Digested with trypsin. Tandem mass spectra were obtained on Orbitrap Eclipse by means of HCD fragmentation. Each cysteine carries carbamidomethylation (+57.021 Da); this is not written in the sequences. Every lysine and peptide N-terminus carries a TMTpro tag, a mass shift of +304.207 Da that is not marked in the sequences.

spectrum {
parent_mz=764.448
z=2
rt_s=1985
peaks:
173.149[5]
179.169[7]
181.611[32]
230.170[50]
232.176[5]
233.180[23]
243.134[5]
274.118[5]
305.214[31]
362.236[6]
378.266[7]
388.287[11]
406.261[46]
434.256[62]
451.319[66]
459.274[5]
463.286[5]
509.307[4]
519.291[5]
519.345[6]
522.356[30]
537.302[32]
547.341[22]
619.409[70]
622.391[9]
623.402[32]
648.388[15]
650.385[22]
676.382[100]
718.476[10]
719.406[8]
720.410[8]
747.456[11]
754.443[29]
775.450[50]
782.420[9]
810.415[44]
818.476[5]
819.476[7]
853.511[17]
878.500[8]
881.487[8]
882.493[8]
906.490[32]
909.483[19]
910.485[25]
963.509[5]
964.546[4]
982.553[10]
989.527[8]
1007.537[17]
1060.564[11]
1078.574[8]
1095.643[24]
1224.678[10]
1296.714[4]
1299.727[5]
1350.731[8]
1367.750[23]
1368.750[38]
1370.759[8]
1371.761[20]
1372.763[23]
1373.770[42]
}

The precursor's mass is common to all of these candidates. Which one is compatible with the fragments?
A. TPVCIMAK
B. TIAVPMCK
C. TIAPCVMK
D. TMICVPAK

Choose D, TMICVPAK.

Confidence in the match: firm
Matched peaks:
m/z 619.409: y3
m/z 451.319: y1
m/z 406.261: b1
m/z 810.415: b4
m/z 537.302: b2
m/z 305.214: intact tag
m/z 522.356: y2
m/z 650.385: b3
m/z 909.483: b5
m/z 718.476: y4
m/z 622.391: a3
m/z 782.420: a4
m/z 882.493: a5+i
m/z 881.487: a5
m/z 878.500: y5
m/z 378.266: a1
m/z 519.291: b2-H2O
m/z 509.307: a2